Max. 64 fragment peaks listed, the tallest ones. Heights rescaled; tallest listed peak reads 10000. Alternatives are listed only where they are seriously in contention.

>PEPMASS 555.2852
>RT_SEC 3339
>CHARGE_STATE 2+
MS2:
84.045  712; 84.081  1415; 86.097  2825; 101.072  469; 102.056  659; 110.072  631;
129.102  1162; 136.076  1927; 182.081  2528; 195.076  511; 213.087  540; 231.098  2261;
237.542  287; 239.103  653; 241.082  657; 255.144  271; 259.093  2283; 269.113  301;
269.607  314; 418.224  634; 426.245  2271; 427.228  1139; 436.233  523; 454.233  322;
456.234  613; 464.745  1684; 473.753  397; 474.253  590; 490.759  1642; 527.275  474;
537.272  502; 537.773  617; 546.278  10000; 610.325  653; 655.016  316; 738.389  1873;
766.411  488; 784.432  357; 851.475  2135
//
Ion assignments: y1 at 182.08 | y2 at 239.10 | y4 at 454.23 | y5 at 610.33 | y6 at 738.39 | y7 at 851.48 | y7(2+) at 426.25 | y8(2+) at 490.76 | b2 at 259.09 | b6 at 784.43 | b7(2+) at 436.23 | b8(2+) at 464.75 | b2-H2O at 241.08 | b7-H2O(2+) at 427.23 | b8-NH3(2+) at 456.23 | a1 at 102.06 | a2 at 231.10 | precursor-H2O(2+) at 546.28 | E-H2O immonium at 84.05 | K-NH3 immonium at 84.08 | L/I immonium at 86.10 | Q immonium at 101.07 | Y immonium at 136.08
Suggested sequence: Q(+0.98)EIQRKSGY [99%]
Elemental formula: C47H76N14O17 | Calculated mass: 1108.5513 Da | Precursor error: +4.1 ppm | Matched intensity: 83% | Protein match: Nucleoporin p54 (NUP54, Q7Z3B4) | Organism: Homo sapiens | Observed mass: 1108.556 Da | Stretches of unproven order: none

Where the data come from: This one is from Homo sapiens. Recorded for this sample: material: glioblastoma cell line cells. MS/MS fragmentation: HCD.